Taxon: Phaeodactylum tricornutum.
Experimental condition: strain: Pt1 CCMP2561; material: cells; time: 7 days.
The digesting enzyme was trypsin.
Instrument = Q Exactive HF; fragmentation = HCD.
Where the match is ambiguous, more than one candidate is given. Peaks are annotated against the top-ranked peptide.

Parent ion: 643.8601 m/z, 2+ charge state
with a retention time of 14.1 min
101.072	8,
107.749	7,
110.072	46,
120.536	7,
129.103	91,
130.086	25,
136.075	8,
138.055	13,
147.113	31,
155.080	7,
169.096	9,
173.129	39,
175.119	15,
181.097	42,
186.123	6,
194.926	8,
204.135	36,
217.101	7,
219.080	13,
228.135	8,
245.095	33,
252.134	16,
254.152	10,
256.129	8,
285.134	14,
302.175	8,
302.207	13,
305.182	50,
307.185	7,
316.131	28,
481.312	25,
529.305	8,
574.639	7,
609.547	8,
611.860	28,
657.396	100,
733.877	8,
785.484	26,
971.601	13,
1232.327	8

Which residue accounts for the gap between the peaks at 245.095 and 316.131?
The gap amounts to 71.036; the matching residue is alanine (A) at residue mass 71.037.

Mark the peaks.
mz,ion
147.11,y1 +K
204.14,y2 +G
305.18,y3 +T
657.40,y7
785.48,y8 +K
971.60,y10 +SV
245.10,b2 +M[Oxidation]P
316.13,b3 +A
129.10,y1-18
130.09,y1-17
186.12,y2-18
181.10,b2-64
252.13,b3-64
217.10,a2
611.86,precursor-64(2+)
155.08,int PG
169.10,int PA
254.15,int PGV
256.13,int PAS

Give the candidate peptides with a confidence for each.
M[Oxidation]PASVKPGVVTGK
Confidence: 0.99
Other contenders: none in contention